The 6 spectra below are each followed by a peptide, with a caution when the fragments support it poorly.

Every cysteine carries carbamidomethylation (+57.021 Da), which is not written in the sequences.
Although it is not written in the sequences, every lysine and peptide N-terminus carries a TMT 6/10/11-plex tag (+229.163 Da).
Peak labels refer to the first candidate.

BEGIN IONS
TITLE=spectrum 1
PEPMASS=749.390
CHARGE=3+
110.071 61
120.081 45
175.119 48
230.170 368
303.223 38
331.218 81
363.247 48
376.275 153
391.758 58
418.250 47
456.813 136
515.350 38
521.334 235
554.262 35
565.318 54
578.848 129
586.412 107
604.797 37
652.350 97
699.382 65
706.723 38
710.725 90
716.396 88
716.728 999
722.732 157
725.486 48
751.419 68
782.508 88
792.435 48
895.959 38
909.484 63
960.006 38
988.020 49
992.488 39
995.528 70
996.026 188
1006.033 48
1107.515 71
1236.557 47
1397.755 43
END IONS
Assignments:
376.275: y1 +K
456.813: y6++
521.334: y7++ +E
578.848: y8++ +D
331.218: b1 +T
418.250: b2 +S
565.318: b3 +F
652.350: b4 +S
751.419: b5 +V
515.350: y2-NH3
725.486: y4-NH3
363.247: y4-NH3++
782.508: y5-NH3
391.758: y5-NH3++
1397.755: y11-H3PO4
699.382: y11-H3PO4++
792.435: y13-H3PO4++
909.484: y15-H3PO4++
992.488: b8-H3PO4
1107.515: b9-H3PO4
1236.557: b10-H3PO4
303.223: a1
716.728: parent-H3PO4+++
120.081: imm(F)
230.170: cleaved tag
First choice: TSFSVGS(+79.97)DDELGPIRK [confident, 99%]
Theoretical neutral mass: 2245.1397 Da

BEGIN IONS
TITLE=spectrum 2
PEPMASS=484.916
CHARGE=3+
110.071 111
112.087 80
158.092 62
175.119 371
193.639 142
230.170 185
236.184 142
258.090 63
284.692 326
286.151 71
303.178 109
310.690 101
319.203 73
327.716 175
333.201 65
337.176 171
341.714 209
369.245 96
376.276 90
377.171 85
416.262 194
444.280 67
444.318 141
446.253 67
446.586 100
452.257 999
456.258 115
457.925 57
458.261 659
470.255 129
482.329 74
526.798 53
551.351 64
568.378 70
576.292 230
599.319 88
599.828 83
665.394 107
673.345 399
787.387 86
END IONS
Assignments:
175.119: y1 +R
303.178: y2 +Q
416.262: y3 +I
576.292: y4 +C
673.345: y5 +P
337.176: y5++
787.387: y6 +N
193.639: b1++ +R
158.092: y1-NH3
286.151: y2-NH3
482.329: b2-NH3
568.378: b3-H3PO4
284.692: b3-H3PO4++
341.714: b4-H3PO4++
470.255: b6-H3PO4++
526.798: b7-H3PO4++
452.257: parent-H3PO4+++
258.090: internal PC
112.087: imm(R-NH3)
230.170: cleaved tag
First choice: RLS(+79.97)NPCIQR [confident, 99%]
Theoretical neutral mass: 1451.7271 Da

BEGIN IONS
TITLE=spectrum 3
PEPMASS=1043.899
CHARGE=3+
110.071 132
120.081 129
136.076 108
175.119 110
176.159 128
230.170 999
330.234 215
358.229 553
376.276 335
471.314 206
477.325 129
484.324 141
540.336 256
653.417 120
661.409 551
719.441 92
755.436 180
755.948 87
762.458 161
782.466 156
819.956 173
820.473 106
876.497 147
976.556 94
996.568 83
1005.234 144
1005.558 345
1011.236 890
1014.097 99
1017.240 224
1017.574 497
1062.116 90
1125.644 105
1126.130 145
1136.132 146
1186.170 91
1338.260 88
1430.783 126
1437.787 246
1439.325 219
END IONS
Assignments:
376.276: y1 +K
477.325: y2 +T
661.409: y4 +PS
762.458: y5 +T
876.497: y6 +N
1005.558: y7 +E
755.436: y9++ +FK
819.956: y10++ +E
976.556: y13++ +AIE
358.229: b1 +Q
471.314: b2 +L
540.336: b3-H3PO4
653.417: b4-H3PO4
782.466: b5-H3PO4
1014.097: b15-H3PO4++
1186.170: b18-H3PO4++
330.234: a1
1011.236: parent-H3PO4+++
120.081: imm(F)
230.170: cleaved tag
First choice: QLS(+79.97)LEGAGLAIEEFKENTPSTK [confident, 99%]
Theoretical neutral mass: 3128.6615 Da

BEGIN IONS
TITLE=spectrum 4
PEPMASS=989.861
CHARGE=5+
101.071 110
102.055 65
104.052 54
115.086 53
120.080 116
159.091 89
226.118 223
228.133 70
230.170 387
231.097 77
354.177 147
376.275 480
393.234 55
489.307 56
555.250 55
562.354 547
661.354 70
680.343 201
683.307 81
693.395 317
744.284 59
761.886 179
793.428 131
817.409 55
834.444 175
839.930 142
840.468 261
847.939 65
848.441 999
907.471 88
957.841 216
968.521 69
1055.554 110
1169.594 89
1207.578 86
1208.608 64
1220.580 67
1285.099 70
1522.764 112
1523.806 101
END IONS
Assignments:
376.275: y1 +K
562.354: y2 +W
693.395: y3 +M
840.468: y4 +F
968.521: y5 +Q
1055.554: y6 +S
1169.594: y7 +N
1522.764: y10 +PQQ
761.886: y10++
393.234: b1 +Y
680.343: b4 +GTE
793.428: b5 +L
907.471: b6 +N
1207.578: b9 +QGD
848.441: b11++ +MK
817.409: y11-NH3++
839.930: b11-NH3++
226.118: internal QP
228.133: internal LN
231.097: internal TE
354.177: internal QPQ
489.307: internal MK
555.250: internal PQQNS
661.354: internal GDMK
683.307: internal PQQNSQ
101.071: imm(Q)
102.055: imm(E)
104.052: imm(M)
120.080: imm(F)
159.091: imm(W)
230.170: cleaved tag
First choice: YGTELNQGDMKPPSYDS(+79.97)DEGNETEVQPQQNSQFMWK [doubtful, 35%]; YGTELNQGDMKPPS(+79.97)YDSDEGNETEVQPQQNSQFMWK [doubtful, 30%]; YGTELNQGDMKPPSYDSDEGNET(+79.97)EVQPQQNSQFMWK [doubtful, 15%]; YGTELNQGDMKPPSY(+79.97)DSDEGNETEVQPQQNSQFMWK [doubtful, 10%]
Too few site-determining ions to place the modification firmly.

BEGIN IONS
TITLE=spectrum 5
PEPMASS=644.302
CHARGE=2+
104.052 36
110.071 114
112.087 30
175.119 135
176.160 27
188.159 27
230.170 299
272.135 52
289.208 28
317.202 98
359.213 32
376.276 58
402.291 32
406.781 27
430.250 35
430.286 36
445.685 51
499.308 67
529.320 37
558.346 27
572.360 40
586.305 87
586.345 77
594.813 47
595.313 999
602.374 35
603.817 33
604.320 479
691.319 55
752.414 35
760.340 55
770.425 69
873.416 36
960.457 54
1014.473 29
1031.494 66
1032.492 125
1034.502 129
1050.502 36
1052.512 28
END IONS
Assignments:
175.119: y1 +R
691.319: y6
317.202: b1 +S
430.286: b2 +I
272.135: y2-NH3
760.340: y7-H3PO4
873.416: y8-H3PO4
499.308: b3-H3PO4
586.345: b4-H3PO4
770.425: b6-H3PO4
289.208: a1
402.291: a2
595.313: parent-H3PO4++
104.052: imm(M)
112.087: imm(R-NH3)
230.170: cleaved tag
First choice: SIS(+79.97)SPSMNR [confident, 98%]
Theoretical neutral mass: 1286.5893 Da

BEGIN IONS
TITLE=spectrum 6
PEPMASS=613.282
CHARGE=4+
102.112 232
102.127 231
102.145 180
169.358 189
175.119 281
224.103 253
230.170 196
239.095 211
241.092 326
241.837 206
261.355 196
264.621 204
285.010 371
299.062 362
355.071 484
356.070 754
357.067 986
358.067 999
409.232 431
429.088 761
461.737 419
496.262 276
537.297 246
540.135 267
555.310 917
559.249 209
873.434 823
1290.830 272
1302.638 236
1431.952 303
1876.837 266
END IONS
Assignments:
175.119: y1 +R
409.232: y3 +PH
496.262: y4 +S
555.310: b3 +HST
873.434: y8-H3PO4
537.297: b3-H2O
461.737: b7-H2O++
230.170: cleaved tag
First choice: HSTPSNSSNPSGPPS(+79.97)PNSPHR [tentative, 60%]; HSTPSNSSNPSGPPSPNS(+79.97)PHR [doubtful, 10%]; HSTPSNS(+79.97)SNPSGPPSPNSPHR [doubtful, 5%]; HSTPS(+79.97)NSSNPSGPPSPNSPHR [doubtful, 5%]; anything else [doubtful, 20%]
Too few site-determining ions to place the modification firmly.

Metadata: Organism of origin: Rattus norvegicus. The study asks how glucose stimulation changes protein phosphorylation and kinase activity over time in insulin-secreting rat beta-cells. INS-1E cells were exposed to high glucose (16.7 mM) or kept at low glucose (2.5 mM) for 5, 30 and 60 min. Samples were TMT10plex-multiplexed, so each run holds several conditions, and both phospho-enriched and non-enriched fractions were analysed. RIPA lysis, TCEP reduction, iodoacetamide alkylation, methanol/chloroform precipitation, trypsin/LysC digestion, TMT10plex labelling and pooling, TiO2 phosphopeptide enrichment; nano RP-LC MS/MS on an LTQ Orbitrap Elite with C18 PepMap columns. Cleavage enzyme: trypsin. Source instrument: LTQ Orbitrap Elite.